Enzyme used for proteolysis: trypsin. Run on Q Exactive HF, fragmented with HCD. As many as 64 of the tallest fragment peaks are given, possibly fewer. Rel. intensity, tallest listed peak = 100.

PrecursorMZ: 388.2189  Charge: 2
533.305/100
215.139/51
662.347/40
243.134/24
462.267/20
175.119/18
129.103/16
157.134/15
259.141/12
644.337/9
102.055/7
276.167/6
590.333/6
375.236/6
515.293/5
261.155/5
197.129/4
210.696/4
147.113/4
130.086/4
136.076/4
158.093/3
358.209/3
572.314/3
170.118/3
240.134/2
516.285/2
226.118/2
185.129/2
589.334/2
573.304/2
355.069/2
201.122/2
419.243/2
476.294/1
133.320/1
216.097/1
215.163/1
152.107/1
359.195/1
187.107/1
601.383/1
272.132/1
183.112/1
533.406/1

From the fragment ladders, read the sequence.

Given a precursor m/z of 388.2189 and a charge of 2+, the neutral mass equals 774.423 Da.

Stepping through the y ions from the C-terminus, beginning from water plus a proton (19.018):
y1 175.119: +156.101 = R
y2 276.167: +101.048 = T
y3 375.236: +99.069 = V
y4 462.267: +87.031 = S
y5 533.305: +71.038 = A
y6 662.347: +129.042 = E
Subtract the last y ion from the whole peptide (MH+): 113.08 = L/I

Record: peptide LEASVTR, matched; mass 774.424 Da, calculated. Caveat: nothing in these steps tells L from I.

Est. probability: 0.99
Peaks accounted for:
102.055,imm(E)
158.093,y1-NH3
175.119,y1
183.112,int. VT-H2O
187.107,int. SV
201.122,int. VT
215.139,a2
243.134,b2
259.141,y2-NH3
276.167,y2
358.209,y3-NH3
359.195,int. ASVT
375.236,y3
462.267,y4
515.293,y5-H2O
533.305,y5
644.337,y6-H2O
662.347,y6